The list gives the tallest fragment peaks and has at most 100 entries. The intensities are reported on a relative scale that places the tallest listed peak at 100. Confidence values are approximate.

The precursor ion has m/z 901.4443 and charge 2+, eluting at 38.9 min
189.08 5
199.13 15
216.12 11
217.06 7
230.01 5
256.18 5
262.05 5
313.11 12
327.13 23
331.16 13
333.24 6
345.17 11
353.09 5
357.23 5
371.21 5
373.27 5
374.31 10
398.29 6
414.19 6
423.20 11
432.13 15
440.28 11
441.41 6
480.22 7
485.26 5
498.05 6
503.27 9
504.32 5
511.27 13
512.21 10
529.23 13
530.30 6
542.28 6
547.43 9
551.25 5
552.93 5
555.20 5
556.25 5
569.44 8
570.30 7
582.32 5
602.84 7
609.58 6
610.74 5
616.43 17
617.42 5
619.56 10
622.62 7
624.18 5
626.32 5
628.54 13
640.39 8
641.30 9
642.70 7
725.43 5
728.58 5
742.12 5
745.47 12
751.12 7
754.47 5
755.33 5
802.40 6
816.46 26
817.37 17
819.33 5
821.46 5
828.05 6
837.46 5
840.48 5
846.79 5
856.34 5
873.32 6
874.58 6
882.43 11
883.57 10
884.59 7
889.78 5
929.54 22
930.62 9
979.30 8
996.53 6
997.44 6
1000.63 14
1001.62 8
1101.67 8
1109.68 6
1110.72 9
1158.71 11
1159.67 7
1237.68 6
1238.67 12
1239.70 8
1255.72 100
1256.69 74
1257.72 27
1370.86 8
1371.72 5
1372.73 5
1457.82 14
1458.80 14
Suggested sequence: DTQSDPGTALAELENLK [almost certain]
Modifications: none | Molecular formula: C75H124N20O31 | Precursor error: -0.1 ppm | Explained intensity: 57% | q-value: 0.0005 | Order not fixed by the main ion series: D1-Q3, N15-K17
Marked peaks: {"y3": 374.31, "y4": 503.27, "y5": 616.43, "y6": 745.47, "y7": 816.46, "y8": 929.54, "y9": 1000.63, "y10": 1101.67, "y11": 1158.71, "y12": 1255.72, "y12++": 628.54, "y13": 1370.86, "y14": 1457.82, "b3": 345.17, "b4": 432.13, "b5": 547.43, "b8": 802.40, "b9": 873.32, "y3-NH3": 357.23, "y4-H2O": 485.26, "y12-H2O": 1237.68, "y12-NH3": 1238.67, "y12-H2O++": 619.56, "b2-H2O": 199.13, "b3-H2O": 327.13, "b4-H2O": 414.19, "b5-H2O": 529.23, "b6-H2O": 626.32, "b9-NH3": 856.34, "a2": 189.08, "y5 M+1": 617.42, "y7 M+1": 817.37, "y8 M+1": 930.62, "y9 M+1": 1001.62, "y11 M+1": 1159.67, "y12-NH3 M+1": 1239.70, "y12 M+1": 1256.69, "y13 M+1": 1371.72, "y14 M+1": 1458.80}

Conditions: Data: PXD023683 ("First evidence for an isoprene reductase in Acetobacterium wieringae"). Sample conditions: organism: enrichment culture (Acetobacterium wieringae and Comamonas sp.); material: cells; medium: H2/bicarbonate minimal medium; treatment: isoprene; time: 10 days. Proteins were cut into peptides with trypsin. Recorded with HCD fragmentation (instrument: Orbitrap Fusion Lumos). MS2 resolution: low (0.5 m/z tolerance).